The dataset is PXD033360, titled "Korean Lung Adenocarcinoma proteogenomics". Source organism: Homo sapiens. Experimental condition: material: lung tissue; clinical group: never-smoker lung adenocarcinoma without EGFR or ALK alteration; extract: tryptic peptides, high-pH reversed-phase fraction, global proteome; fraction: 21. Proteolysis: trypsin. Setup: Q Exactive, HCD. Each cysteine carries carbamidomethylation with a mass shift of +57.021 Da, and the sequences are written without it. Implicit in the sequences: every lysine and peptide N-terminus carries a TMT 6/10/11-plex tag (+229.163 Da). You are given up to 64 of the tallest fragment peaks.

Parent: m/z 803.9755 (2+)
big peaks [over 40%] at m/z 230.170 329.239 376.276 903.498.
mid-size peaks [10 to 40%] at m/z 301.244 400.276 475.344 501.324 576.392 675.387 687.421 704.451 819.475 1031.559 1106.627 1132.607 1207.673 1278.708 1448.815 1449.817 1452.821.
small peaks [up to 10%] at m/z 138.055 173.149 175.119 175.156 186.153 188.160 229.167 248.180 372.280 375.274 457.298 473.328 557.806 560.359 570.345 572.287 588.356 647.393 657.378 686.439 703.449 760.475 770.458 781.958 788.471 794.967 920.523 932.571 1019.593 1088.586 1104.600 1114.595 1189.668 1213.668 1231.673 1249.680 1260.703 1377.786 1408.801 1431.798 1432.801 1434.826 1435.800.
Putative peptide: VATSSLDQTVK
Match confidence: near certain, 99%
Modified residues: only the fixed ones
Calculated mass: 1605.9343 Da
Precursor mass error: +1.3 ppm
Cleavages seen: 10 of 10
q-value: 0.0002
From protein: WD repeat-containing protein 18 (WDR18, Q9BV38)
Residues whose order the peaks leave open: none
Identified fragments: y1 +K (376.28) | y2 +V (475.34) | y3 +T (576.39) | y4 +Q (704.45) | y5 +D (819.48) | y7 +SL (1019.59) | y8 +S (1106.63) | y9 +T (1207.67) | y10 +A (1278.71) | b1 +V (329.24) | b2 +A (400.28) | b3 +T (501.32) | b4 +S (588.36) | b5 +S (675.39) | b6 +L (788.47) | b7 +D (903.50) | b8 +Q (1031.56) | b9 +T (1132.61) | b10 +V (1231.67) | y4-18 (686.44) | y4-17 (687.42) | y9-18 (1189.67) | y10-18 (1260.70) | b4-18 (570.35) | b5-18 (657.38) | b6-18 (770.46) | b9-18 (1114.60) | b10-18 (1213.67) | a1 (301.24) | a2 (372.28) | a3 (473.33) | a4 (560.36) | a5 (647.39) | a6 (760.48) | p-18(2+) (794.97) | tag ion (230.17)